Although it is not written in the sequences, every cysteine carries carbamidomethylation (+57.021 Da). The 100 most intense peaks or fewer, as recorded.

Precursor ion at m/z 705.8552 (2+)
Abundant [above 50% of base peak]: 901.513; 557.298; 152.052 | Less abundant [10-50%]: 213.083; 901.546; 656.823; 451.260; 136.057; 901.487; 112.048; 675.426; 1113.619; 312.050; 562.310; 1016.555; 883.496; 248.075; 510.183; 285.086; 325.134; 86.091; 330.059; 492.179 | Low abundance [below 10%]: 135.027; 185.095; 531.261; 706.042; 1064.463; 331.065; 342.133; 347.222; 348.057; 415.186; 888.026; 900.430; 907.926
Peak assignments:
| m/z | ion |
|---|---|
| 347.222 | y3 |
| 451.260 | y8++ |
| 492.179 | b5-H2O |
| 510.183 | b5 |
| 557.298 | y10++ |
| 562.310 | y5 |
| 883.496 | y8-H2O |
| 901.487 | y8 |
| 1064.463 | b10 |
Proposed peptide: [Gln->pyro-Glu]-QGEPDPELNTSLK, high
Mods: cyclisation to pyroglutamate on the N-terminus | Formula: C60H95N15O24 | Mass error: +20.1 ppm | Backbone bonds with an ion: 4 of 12 | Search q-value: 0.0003 | Protein: Probable transcriptional regulatory protein YeeN (yeeN, Q8X8V5) | Residues: 36-48 | Neutral mass: 1409.696 Da

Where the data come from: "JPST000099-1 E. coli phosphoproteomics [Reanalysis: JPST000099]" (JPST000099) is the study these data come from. Sample organism: Escherichia coli. Recorded for this sample: extract: phosphopeptide enrichment. The digestion used trypsin. Instrument = TripleTOF 5600.